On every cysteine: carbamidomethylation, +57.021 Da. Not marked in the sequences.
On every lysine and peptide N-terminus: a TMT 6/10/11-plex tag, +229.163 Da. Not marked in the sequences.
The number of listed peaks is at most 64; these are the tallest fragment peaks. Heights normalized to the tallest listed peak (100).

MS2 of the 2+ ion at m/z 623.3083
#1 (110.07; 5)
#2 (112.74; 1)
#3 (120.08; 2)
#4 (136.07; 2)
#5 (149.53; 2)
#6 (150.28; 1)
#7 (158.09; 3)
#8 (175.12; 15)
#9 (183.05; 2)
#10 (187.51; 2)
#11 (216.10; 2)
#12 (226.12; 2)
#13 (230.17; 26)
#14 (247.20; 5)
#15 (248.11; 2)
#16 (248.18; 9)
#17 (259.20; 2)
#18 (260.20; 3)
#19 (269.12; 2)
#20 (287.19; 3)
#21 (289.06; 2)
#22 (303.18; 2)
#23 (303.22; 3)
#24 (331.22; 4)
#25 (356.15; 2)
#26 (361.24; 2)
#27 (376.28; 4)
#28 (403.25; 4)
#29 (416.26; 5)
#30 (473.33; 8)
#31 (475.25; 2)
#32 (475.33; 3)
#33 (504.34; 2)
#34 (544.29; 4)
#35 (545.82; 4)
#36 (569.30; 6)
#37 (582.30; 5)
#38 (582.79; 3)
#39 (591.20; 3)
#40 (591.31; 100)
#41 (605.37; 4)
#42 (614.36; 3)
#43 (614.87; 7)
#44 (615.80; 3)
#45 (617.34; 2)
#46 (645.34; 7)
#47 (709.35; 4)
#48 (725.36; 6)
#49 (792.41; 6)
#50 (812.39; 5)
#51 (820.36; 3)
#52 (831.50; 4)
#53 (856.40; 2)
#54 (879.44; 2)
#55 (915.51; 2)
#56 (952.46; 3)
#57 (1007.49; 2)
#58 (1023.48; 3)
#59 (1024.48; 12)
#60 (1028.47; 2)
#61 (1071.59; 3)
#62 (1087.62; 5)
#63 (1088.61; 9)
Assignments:
- y1+ +R, 175.12
- y2+ +Q, 303.18
- y6+, 725.36
- y7+ +S, 812.39
- b1+ +G, 287.19
- b5+, 709.35
- b6+ +F, 856.40
- y1-NH3+, 158.09
- b4-CH4SO+, 544.29
- b5-CH4SO+, 645.34
- b6-CH4SO+, 792.41
- b7-CH4SO+, 879.44
- a1+, 259.20
- prec-CH4SO++, 591.31
- imm F, 120.08
- tag ion, 230.17
Peptide call: GM[+15.9949]SSTFSQR - probable
Mass error: -0.1 ppm
Bond coverage: 7 of 8
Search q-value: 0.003
Residues whose order the peaks leave open: S4-T5

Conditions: Organisms in this study: Homo sapiens and Mus musculus. Conditions of this sample: method: TMT isobaric labelling, high pH reversed-phase fractionation, nanoLC-MS/MS DDA; fraction: fraction 10. The proteins underwent trypsin digestion. Tandem mass spectra were obtained by HCD.